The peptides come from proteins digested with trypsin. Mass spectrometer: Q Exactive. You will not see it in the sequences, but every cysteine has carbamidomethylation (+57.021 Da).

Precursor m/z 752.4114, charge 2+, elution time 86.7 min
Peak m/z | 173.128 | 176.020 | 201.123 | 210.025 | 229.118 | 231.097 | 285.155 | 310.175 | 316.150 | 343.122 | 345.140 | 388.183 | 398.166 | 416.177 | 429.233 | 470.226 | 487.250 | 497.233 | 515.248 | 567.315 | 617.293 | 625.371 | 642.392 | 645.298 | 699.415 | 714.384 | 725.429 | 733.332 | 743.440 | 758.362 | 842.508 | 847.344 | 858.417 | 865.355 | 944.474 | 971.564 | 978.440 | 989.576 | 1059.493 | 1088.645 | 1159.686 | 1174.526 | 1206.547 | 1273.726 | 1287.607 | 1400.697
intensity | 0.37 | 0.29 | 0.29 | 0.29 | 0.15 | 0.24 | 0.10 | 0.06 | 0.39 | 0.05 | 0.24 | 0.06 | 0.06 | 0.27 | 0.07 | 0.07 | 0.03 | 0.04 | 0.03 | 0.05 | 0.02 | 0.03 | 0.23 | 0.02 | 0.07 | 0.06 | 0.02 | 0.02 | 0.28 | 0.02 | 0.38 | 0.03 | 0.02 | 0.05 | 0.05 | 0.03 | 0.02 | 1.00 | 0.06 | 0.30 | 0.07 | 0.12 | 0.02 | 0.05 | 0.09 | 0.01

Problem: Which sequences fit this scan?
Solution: TENAVFVTPAVLSR (confident)

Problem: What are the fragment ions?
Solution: {"y(6)": 642.392, "y(7)": 743.440, "y(8)": 842.508, "y(9)": 989.576, "y(10)": 1088.645, "y(11)": 1159.686, "y(12)": 1273.726, "b(2)": 231.097, "b(3)": 345.140, "b(4)": 416.177, "b(5)": 515.248, "y(6)-NH3": 625.371, "y(7)-H2O": 725.429, "y(9)-H2O": 971.564, "b(4)-H2O": 398.166, "b(5)-H2O": 497.233, "a(4)": 388.183, "a(5)": 487.250, "internal VT-CO": 173.128, "internal VT": 201.123, "internal NAV": 285.155}

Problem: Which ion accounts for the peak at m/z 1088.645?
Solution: The signal at m/z 1088.645 is annotated y(10): the last 10 residues (VFVTPAVLSR), charge 1+.

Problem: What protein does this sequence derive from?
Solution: Complement C1q-like protein 2 (LOC106568124, A0A1S3LRM2), residues 101 to 114.

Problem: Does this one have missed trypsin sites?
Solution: Missed cleavages: none.

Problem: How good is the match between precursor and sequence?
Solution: theoretical_mz=752.4119; error=-0.7 ppm.